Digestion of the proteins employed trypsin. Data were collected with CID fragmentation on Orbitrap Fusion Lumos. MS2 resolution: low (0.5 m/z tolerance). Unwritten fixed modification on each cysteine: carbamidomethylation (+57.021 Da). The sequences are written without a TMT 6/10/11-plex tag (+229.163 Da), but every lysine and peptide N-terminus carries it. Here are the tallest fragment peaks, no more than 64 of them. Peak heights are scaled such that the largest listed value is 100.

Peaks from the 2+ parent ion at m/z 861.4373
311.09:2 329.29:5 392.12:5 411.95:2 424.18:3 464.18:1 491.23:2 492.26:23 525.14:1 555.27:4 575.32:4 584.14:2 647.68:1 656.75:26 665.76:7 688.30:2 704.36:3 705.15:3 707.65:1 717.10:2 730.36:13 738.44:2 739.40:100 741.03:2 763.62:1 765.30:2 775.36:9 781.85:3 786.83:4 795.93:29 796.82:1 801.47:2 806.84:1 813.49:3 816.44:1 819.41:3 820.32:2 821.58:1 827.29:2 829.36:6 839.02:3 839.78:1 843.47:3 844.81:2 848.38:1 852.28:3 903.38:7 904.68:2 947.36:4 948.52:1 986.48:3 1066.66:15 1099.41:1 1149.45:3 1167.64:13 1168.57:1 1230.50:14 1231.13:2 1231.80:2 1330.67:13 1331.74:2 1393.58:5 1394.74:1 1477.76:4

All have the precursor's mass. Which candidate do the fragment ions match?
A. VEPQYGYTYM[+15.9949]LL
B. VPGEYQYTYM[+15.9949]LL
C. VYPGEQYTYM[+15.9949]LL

C. Matched b and y ions by option: 11 for A, 13 for B and 15 for C.

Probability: 99%
Ion assignments: 329.29 [b1]; 392.12 [y3]; 492.26 [b2]; 555.27 [y4]; 775.36 [b5]; 819.41 [y6]; 903.38 [b6]; 947.36 [y7]; 948.52 [y7 isotope]; 1066.66 [b7]; 1149.45 [b8-H2O]; 1167.64 [b8]; 1168.57 [b8 isotope]; 1230.50 [y10]; 1330.67 [b9]; 1331.74 [b9 isotope]; 1393.58 [y11]; 1394.74 [y11 isotope]; 1477.76 [b10]